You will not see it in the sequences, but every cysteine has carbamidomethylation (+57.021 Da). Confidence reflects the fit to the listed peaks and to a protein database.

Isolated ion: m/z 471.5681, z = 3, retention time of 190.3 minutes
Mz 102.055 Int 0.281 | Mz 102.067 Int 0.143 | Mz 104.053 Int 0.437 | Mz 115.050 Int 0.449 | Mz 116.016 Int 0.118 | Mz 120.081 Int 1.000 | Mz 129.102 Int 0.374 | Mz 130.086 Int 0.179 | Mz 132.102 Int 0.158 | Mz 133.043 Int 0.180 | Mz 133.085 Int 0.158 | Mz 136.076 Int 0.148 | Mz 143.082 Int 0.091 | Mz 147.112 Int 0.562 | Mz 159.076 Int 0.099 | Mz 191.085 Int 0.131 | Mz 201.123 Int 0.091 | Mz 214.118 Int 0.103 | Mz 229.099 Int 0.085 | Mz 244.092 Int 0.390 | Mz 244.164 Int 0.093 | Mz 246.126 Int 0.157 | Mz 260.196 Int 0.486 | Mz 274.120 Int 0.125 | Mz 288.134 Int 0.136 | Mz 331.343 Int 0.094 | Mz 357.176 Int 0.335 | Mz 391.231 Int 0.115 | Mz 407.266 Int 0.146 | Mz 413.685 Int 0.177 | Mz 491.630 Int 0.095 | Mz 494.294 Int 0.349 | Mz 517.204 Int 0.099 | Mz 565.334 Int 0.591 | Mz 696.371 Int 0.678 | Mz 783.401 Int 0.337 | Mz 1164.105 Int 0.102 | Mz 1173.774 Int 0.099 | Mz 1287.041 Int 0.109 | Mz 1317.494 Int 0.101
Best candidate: GGELCLSMASFLK (99%)
Elemental formula: C61H101N15O19S2
Calculated monoisotopic mass: 1411.6840 Da
Precursor error: -1.1 ppm
Explained intensity: 77%
Observed mass: 1411.682 Da
Stretches of unproven order: none
Ions assigned: 120.081 imm F; 696.371 y6; 565.334 y5; 147.112 y1; 260.196 y2; 115.050 b2; 104.053 imm M; 244.092 b3; 129.102 y1-H2O; 494.294 y4; 783.401 y7; 357.176 b4; 102.055 imm E; 133.043 imm C(cam); 130.086 y1-NH3; 246.126 internal LC-CO; 407.266 y3; 274.120 internal LC; 159.076 internal AS; 517.204 b5; 201.123 internal LS

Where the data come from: Biological source: Homo sapiens. Sample conditions: material: colorectal tissue, microdissected cells (FFPE); clinical group: normal mucosa. Protease for the digest: trypsin. Frag. method: HCD.